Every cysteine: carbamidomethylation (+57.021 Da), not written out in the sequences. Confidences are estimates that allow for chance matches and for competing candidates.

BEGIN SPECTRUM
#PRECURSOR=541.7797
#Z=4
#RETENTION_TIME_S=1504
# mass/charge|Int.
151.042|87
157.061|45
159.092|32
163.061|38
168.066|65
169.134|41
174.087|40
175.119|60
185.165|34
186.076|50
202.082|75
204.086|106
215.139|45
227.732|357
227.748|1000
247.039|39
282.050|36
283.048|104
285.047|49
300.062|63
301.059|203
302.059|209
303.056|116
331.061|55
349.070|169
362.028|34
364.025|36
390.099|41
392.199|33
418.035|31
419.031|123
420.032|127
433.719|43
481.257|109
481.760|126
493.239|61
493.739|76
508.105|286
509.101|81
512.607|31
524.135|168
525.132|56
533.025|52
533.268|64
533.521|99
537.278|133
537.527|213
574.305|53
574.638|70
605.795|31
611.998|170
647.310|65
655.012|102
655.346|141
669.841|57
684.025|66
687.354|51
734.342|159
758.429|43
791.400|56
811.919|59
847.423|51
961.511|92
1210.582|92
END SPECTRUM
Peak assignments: 175.119 y(1), 647.310 y(6), 734.342 y(7), 847.423 y(8), 1210.582 y(11), 605.795 y(11)++, 669.841 y(12)++, 574.305 y(16)+++, 611.998 y(17)+++, 655.012 y(18)+++, 684.025 y(19)+++, 202.082 b(2), 174.087 a(2), 537.278 precursor-H2O++++, 537.527 precursor-NH3++++, 574.638 y(16)+++ M+1, 655.346 y(18)+++ M+1
Match: NSELVSPVKPEHLSSGQAER (confidence 99%)
Modified residues: none | Molecular formula: C91H150N28O33 | Monoisotopic mass: 2163.0920 Da | Precursor error: -1.1 ppm | Share of listed intensity explained: 24% | Order not shown by the fragments: V5-V8, P10-H12, S15-E19

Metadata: Proteolysis was carried out with trypsin. Fragmentation type: HCD.